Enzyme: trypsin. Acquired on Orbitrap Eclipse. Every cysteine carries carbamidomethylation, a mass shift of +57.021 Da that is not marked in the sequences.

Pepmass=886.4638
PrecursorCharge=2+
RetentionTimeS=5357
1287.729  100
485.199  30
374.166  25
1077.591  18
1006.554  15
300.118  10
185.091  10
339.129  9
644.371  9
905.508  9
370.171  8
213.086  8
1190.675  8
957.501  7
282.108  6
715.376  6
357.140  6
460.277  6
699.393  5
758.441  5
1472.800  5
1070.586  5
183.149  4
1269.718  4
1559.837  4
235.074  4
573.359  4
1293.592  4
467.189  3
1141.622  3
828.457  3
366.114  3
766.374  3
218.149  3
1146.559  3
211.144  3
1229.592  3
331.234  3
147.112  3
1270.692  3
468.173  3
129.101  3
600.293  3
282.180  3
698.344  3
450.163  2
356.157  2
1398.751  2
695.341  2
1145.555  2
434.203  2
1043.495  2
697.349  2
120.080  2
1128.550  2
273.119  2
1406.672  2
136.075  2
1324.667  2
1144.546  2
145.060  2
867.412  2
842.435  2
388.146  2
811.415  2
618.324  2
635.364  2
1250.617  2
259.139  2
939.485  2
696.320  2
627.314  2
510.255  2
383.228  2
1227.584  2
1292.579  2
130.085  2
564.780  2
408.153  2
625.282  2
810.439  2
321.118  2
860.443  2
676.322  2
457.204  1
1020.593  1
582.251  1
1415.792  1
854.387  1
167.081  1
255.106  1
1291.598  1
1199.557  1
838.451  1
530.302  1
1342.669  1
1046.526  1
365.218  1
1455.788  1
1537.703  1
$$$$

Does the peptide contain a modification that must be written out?
None.

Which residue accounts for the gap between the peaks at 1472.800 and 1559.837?
Peak-to-peak difference 87.037; matches serine (S), residue mass 87.032.

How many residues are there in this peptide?
17 residues long.

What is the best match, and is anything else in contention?
1) DPSGQPLATFNAIELAK [99%]

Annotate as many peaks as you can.
120.08,imm F
129.10,y1-18
130.09,y1-17
145.06,internal-SG
147.11,y1
183.15,internal-PL-28
185.09,a2
211.14,internal-PL
213.09,b2
218.15,y2
255.11,internal-SGQ-18
273.12,internal-SGQ
282.11,b3-18
282.18,internal-PLA
300.12,b3
331.23,y3
339.13,b4-18
357.14,b4
370.17,internal-PSGQ
383.23,internal-PLAT
434.20,internal-ATFN
457.20,a5
460.28,y4
467.19,b5-18
468.17,b5-17
485.20,b5
573.36,y5
582.25,b6
635.36,y12-18(2+)
644.37,y12(2+)
695.34,b7
699.39,y13-18(2+)
758.44,y7
766.37,b8
867.41,b9
905.51,y8
1006.55,y9
1077.59,y10
1190.68,y11
1199.56,b12
1269.72,y12-18
1270.69,y12-17
1287.73,y12
1398.75,y13-17
1415.79,y13
1455.79,y14-17
1472.80,y14
1559.84,y15
Looks chimeric with: SM(ox)MIM(ox)TSFIADTFDK/2 at m/z 885.39, with b2 235.07, b3 366.11, y4 510.26, y5 625.28, y6 696.32, y10 1144.55